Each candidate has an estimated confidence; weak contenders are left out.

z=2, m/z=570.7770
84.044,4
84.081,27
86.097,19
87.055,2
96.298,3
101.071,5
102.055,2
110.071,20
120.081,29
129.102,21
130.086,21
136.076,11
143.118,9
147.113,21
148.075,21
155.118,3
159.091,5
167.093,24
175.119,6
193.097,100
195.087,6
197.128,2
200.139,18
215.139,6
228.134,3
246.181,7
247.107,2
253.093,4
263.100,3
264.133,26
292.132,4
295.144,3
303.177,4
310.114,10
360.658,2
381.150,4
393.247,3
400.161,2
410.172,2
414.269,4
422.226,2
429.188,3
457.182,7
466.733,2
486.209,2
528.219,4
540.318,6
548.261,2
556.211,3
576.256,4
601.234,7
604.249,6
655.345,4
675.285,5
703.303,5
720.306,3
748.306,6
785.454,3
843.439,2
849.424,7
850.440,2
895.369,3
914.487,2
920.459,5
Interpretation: (cam)-YAGHDFFVK 0.90
Precursor mass error: -0.5 ppm | Intensity explained: 70% | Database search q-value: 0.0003 | Protein: Probable ketoamine kinase YniA (yniA, P58065) | Residues: 37-45 | Organism: Escherichia coli | Observed mass: 1139.539 Da
Annotated peaks: [(147.11, "y1"), (246.18, "y2"), (393.25, "y3"), (540.32, "y4"), (655.35, "y5"), (849.42, "y7"), (920.46, "y8"), (292.13, "b2"), (486.21, "b4"), (601.23, "b5"), (748.31, "b6"), (895.37, "b7"), (129.10, "y1-18"), (130.09, "y1-17"), (193.10, "a1"), (264.13, "a2"), (720.31, "a6"), (167.09, "internal-GH-28"), (195.09, "internal-GH"), (253.09, "internal-HD"), (263.10, "internal-DF"), (295.14, "internal-FF"), (310.11, "internal-GHD"), (381.15, "internal-AGHD"), (400.16, "internal-HDF"), (410.17, "internal-DFF"), (457.18, "internal-GHDF"), (84.08, "imm(K-17)"), (110.07, "imm(H)"), (120.08, "imm(F)"), (136.08, "imm(Y)")]

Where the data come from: Taxon: Escherichia coli. The enzyme used for digestion was trypsin. Tandem mass spectra were obtained on Q Exactive by means of HCD fragmentation.